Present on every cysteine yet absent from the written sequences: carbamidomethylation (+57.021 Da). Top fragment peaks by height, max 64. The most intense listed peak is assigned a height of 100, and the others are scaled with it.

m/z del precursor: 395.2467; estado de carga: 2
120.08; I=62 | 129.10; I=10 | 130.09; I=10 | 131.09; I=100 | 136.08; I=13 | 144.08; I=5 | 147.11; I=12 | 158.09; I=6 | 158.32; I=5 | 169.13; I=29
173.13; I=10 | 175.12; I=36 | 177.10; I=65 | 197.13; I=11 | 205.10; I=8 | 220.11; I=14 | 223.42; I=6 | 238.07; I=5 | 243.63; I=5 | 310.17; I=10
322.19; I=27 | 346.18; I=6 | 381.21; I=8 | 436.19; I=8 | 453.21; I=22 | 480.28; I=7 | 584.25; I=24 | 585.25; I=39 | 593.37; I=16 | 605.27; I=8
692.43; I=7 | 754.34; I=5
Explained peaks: 147.11 (y1 +K), 310.17 (y2 +Y), 381.21 (y3 +A), 480.28 (y4 +V), 593.37 (y5 +I), 692.43 (y6 +V), 197.13 (b2 +PV), 129.10 (y1-H2O), 130.09 (y1-NH3), 169.13 (a2), 136.08 (imm(Y))
Possible identities:
1) PVIVAYK [0.99]
Modified residues: none | Precursor mass error: -1.0 ppm | Share of listed intensity explained: 22% | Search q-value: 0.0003 | Protein match: Dolichyl-diphosphooligosaccharide--protein glycosyltransferase subunit 1 (RPN1, P04843) | Residues: 407-413 | Measured neutral mass: 788.479 Da

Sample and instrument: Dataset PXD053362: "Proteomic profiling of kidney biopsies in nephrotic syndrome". The sample was obtained from Homo sapiens. Conditions of this sample: material: laser-microdissected kidney biopsy tissue (FFPE); clinical group: idiopathic nephrotic syndrome. Proteins were subjected to digestion with trypsin. MS/MS on Orbitrap Exploris 480, fragmentation by HCD.